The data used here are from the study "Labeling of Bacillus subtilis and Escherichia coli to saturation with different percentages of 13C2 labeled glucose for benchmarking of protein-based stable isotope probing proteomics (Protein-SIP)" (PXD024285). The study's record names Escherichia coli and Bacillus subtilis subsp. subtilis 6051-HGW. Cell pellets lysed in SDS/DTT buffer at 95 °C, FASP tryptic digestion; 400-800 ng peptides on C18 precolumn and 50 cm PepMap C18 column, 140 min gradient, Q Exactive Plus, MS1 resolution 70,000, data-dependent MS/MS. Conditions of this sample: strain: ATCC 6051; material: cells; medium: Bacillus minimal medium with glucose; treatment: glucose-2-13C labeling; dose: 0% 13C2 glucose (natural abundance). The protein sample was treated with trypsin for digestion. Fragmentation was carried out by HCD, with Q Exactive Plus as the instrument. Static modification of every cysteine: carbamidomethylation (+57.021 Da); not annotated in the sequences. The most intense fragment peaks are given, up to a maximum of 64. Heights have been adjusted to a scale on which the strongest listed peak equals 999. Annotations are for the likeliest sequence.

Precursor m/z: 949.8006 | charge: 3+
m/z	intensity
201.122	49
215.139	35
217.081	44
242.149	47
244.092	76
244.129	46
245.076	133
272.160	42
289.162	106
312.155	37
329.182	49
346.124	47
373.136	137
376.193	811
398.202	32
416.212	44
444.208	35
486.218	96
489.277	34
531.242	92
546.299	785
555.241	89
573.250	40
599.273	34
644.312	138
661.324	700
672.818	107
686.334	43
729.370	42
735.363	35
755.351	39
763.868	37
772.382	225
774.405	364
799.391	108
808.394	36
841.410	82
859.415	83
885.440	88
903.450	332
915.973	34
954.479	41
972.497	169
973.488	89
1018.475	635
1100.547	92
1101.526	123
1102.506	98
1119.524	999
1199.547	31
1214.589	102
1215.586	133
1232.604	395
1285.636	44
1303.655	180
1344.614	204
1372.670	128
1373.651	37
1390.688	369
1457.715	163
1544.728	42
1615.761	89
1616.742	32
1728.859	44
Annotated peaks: 289.16: y2 | 376.19: y3 | 489.28: y4 | 546.30: y5 | 661.32: y6 | 774.41: y7 | 903.45: y8 | 1018.48: y9 | 1119.52: y10 | 1232.60: y11 | 1303.66: y12 | 1390.69: y13 | 244.13: b2 | 416.21: b4 | 531.24: b5 | 644.31: b6 | 772.38: b7 | 859.42: b8 | 972.50: b9 | 1100.55: b10 | 1215.59: b11 | 1344.61: b12 | 672.82: b12++ | 1457.72: b13 | 729.37: b13++ | 1544.73: b14 | 1615.76: b15 | 808.39: b15++ | 1728.86: b16 | 885.44: y8-H2O | 1101.53: y10-H2O | 1102.51: y10-NH3 | 1214.59: y11-H2O | 1285.64: y12-H2O | 1372.67: y13-H2O | 1373.65: y13-NH3 | 398.20: b4-H2O | 755.35: b7-NH3 | 841.41: b8-H2O | 954.48: b9-H2O | 763.87: b14-H2O++ | 799.39: b15-H2O++ | 201.12: int SI | 215.14: int LT | 217.08: int TD | 242.15: int LQ | 244.09: int QD | 245.08: int DE | 272.16: int ISA | 329.18: int LQS | 346.12: int TDE | 373.14: int QDE | 444.21: int DLQS | 486.22: int IQDE
Sequence: DKATDLQSIQDEISALTDEIDGISNR
Probability correct: 99%
Could also be: nothing close
Mods: none; Bond coverage: 22 of 25; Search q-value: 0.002; Order not fixed by the main ion series: D1-K2, A3-T4, N25-R26